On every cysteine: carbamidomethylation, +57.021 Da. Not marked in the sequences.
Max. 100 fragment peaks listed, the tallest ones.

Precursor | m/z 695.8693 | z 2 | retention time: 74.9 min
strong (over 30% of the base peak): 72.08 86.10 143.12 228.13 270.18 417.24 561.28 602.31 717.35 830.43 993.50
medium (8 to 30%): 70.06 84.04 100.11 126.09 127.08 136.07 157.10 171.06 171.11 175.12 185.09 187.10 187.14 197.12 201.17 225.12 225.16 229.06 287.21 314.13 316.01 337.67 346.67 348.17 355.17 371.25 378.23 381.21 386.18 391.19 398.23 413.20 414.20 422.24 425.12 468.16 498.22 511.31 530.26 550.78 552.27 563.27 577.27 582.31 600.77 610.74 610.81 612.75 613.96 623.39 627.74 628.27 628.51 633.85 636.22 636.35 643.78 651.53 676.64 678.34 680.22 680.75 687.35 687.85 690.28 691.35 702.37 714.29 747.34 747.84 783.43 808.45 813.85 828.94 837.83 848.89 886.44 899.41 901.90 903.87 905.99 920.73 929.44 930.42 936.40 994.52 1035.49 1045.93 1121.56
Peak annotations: 175.12 is y1 | 417.24 is y3 | 717.35 is y6 | 830.43 is y7 | 993.50 is y8 | 1121.56 is y9 | 561.28 is y9++ | 610.81 is y10++ | 270.18 is b3 | 398.23 is b4 | 552.27 is y9-H2O++ | 602.31 is y10-NH3++ | 381.21 is b4-NH3 | 886.44 is b8-NH3 | 143.12 is a2 | 687.35 is precursor-NH3++ | 414.20 is int LNDA | 72.08 is immonium V | 84.04 is immonium E-H2O | 86.10 is immonium L/I | 687.85 is precursor-NH3++ iso1
Likeliest peptide: GLVQYLNDAELR 99%
PTMs: none; Chemical formula: C61H99N17O20; Explained intensity: 38%; Backbone bonds with an ion: 7 of 11; Protein's organism: Haloferax mediterranei; Measured neutral mass: 1389.724 Da; Order not fixed by the main ion series: G1-L2, N7-A9, E10-L11

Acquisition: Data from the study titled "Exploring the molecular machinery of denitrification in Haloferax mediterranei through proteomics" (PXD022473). The sample originates from Haloferax mediterranei ATCC 33500. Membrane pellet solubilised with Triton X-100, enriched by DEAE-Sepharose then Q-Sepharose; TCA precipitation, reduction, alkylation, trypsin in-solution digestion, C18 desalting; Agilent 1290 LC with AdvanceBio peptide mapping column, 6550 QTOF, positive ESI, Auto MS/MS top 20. Experimental condition: strain: R-4 (ATCC 33500); material: membrane fraction (detergent micelles); genotype: wild type; treatment: anaerobic with 50 mM nitrate (denitrifying); time: 6 days anaerobic incubation; medium: 20% salt water with 0.5% yeast extract; extract: Triton X-100 solubilised membrane proteins; method: reversed-phase peptide LC, positive ESI QTOF, Auto MS/MS. The protease used was trypsin. Peptides were fragmented with CID.